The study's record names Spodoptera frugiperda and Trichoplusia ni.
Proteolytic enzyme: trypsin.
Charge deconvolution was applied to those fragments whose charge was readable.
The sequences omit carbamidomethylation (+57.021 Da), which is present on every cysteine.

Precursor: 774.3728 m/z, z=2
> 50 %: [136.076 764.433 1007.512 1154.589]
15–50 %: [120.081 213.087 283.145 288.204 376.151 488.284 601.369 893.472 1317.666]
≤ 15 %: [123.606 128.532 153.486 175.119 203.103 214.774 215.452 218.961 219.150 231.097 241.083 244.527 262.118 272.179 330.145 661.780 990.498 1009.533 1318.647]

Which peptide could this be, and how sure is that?
- ETYFNEYLAELR (almost certain)

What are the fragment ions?
120.081 immonium F, 136.076 immonium Y, 175.119 y1, 203.103 a2, 213.087 b2-H2O, 231.097 b2, 262.118 internal FN, 288.204 y2, 376.151 b3-H2O, 488.284 y4, 601.369 y5, 764.433 y6, 893.472 y7, 990.498 y8-NH3, 1007.512 y8, 1154.589 y9, 1317.666 y10

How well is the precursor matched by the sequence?
The expected m/z is 774.3725, making the error +0.4 ppm.

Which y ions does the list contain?
y1, y2, y4, y5, y6, y7, y8, y9 and y10.

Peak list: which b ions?
b2.

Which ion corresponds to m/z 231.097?
It is b2 at m/z 231.097: the first 2 residues (ET), charge 1+.